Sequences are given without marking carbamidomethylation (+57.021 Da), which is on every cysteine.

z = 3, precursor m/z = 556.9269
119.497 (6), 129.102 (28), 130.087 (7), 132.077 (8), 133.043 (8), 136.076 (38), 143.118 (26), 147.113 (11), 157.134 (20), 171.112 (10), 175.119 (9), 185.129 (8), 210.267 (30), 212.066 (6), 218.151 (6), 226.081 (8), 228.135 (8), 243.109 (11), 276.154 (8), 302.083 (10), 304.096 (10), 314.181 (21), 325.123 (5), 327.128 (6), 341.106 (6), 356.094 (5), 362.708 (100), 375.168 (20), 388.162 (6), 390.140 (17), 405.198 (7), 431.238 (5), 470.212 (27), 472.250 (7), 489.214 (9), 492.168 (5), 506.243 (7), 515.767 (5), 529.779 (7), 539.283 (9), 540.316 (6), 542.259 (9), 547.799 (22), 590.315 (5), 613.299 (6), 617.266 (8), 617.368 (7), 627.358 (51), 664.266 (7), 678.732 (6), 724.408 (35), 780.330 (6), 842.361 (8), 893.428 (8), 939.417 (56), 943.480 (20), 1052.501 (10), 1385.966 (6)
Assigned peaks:
ion	m/z
y1 +K	147.113
y2 +E	276.154
y3 +E	405.198
y4 +H	542.259
y5 +A	613.299
y7 +ND	842.361
y8 +P	939.417
y8²⁺	470.212
y9 +L	1052.501
b2 +NQ	243.109
b3 +M[Oxidation]	390.140
b4 +V	489.214
b5 +Q	617.266
y1-H2O	129.102
y1-NH3	130.087
b2-NH3	226.081
internal PND	327.128
internal QM[Oxidation]V	375.168
internal PNDAHE	664.266
Shortlist:
1) NQM[Oxidation]VQLPNDAHEEK: 0.99
Modified residues: oxidation on M3 | Chemical formula: C68H109N21O26S | Mass error: +0.9 ppm | Species: Liquorilactobacillus hordei | Residues the ladder does not order: N1-Q2, N8-D9

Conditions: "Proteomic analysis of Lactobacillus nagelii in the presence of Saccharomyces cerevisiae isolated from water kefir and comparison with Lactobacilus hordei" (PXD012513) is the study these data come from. The protease used was trypsin. Fragment spectra were generated by HCD and measured on Q Exactive HF.